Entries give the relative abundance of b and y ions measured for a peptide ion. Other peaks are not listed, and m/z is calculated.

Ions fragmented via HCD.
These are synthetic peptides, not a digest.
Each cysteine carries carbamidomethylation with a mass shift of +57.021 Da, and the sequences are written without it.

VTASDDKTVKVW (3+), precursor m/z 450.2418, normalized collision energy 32
201.123; 443 = b2 | 205.097; 1000 = y1 | 304.166; 499 = y2 | 432.261; 287 = y3 | 438.253; 147 = y7^2+
495.766; 75 = y8^2+ | 523.280; 231 = b10^2+ | 539.282; 351 = y9^2+ | 574.801; 555 = y10^2+ | 625.325; 463 = y11^2+
632.377; 197 = y5 | 717.341; 239 = b7 | 818.389; 304 = b8 | 875.499; 133 = y7 | 990.525; 92 = y8
1045.552; 141 = b10 | 1077.557; 187 = y9

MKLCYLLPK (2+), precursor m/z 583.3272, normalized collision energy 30
147.113; 83 = y1 | 244.166; 1000 = y2 | 260.143; 267 = b2 | 357.250; 145 = y3 | 373.227; 170 = b3
405.206; 7 = b6^2+ | 453.760; 8 = y7^2+ | 470.334; 42 = y4 | 517.807; 367 = y8^2+ | 533.257; 41 = b4
633.397; 91 = y5 | 696.321; 53 = b5 | 793.428; 359 = y6 | 809.405; 147 = b6 | 906.512; 859 = y7
922.489; 306 = b7 | 1034.607; 123 = y8

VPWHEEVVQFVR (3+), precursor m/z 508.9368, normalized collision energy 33
175.119; 233 = y1 | 197.128; 118 = b2 | 274.187; 121 = y2 | 275.161; 33 = y4^2+ | 324.695; 69 = y5^2+
383.208; 14 = b3 | 389.680; 357 = b6^2+ | 421.256; 561 = y3 | 439.214; 113 = b7^2+ | 488.748; 17 = b8^2+
520.267; 39 = b4 | 549.314; 1000 = y4 | 571.801; 447 = y9^2+ | 648.383; 375 = y5 | 664.841; 157 = y10^2+
713.367; 421 = y11^2+ | 747.451; 103 = y6 | 778.352; 375 = b6 | 876.494; 111 = y7 | 877.420; 245 = b7
976.489; 34 = b8 | 1005.536; 153 = y8 | 1142.595; 88 = y9

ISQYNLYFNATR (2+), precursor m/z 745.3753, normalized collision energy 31
175.119; 195 = y1 | 201.123; 91 = b2 | 276.167; 71 = y2 | 329.182; 54 = b3 | 461.247; 139 = y4
606.288; 89 = b5 | 608.315; 490 = y5 | 719.372; 59 = b6 | 771.378; 1000 = y6 | 884.462; 421 = y7
998.505; 691 = y8 | 1161.569; 888 = y9 | 1289.627; 94 = y10 | 1376.659; 191 = y11

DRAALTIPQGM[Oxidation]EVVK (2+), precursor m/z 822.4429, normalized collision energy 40
147.113; 379 = y1 | 246.181; 262 = y2 | 272.135; 56 = b2 | 343.172; 33 = b3 | 345.250; 64 = y3
414.210; 43 = b4 | 419.743; 17 = b8^2+ | 474.292; 45 = y4 | 483.772; 11 = b9^2+ | 512.283; 94 = b10^2+
527.294; 93 = b5 | 628.341; 366 = b6 | 741.425; 1000 = b7 | 903.460; 49 = y8 | 966.537; 127 = b9
1023.558; 107 = b10 | 1170.594; 14 = b11 | 1299.636; 30 = b12

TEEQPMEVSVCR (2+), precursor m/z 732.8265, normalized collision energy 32
175.119; 57 = y1 | 231.098; 345 = b2 | 335.150; 40 = y2 | 360.140; 146 = b3 | 434.218; 21 = y3
488.199; 39 = b4 | 489.231; 87 = y8^2+ | 521.250; 152 = y4 | 620.318; 149 = y5 | 749.361; 108 = y6
880.402; 94 = y7 | 977.454; 1000 = y8 | 1105.513; 67 = y9 | 1234.555; 73 = y10